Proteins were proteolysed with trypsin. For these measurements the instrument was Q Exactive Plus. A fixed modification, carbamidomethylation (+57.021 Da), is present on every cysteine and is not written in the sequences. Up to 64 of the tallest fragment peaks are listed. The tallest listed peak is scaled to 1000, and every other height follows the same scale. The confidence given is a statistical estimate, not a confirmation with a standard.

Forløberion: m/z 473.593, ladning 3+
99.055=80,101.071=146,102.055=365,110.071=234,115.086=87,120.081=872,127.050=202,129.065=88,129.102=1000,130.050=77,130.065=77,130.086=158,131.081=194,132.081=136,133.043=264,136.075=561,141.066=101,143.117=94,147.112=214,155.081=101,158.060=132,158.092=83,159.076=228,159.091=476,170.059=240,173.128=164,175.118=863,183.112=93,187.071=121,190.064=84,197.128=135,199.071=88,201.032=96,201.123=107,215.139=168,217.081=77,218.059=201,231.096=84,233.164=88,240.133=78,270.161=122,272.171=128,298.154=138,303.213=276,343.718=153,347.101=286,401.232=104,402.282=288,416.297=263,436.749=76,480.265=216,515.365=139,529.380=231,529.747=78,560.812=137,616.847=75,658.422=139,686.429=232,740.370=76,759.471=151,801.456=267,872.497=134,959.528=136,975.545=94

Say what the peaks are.
y1 +R 175.118, y2 +K 303.213, y3 +L 416.297, y4 +I 529.380, y5 +E 658.422, y6 +T 759.471, y8 +SE 975.545, y10^2+ +KE 616.847, b2^2+ +WK 158.092, b2-17 298.154, imm E 102.055, imm W 159.091

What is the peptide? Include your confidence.
WKESETEILKR 99%

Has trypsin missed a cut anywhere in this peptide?
The count is 2, after K2 and K10.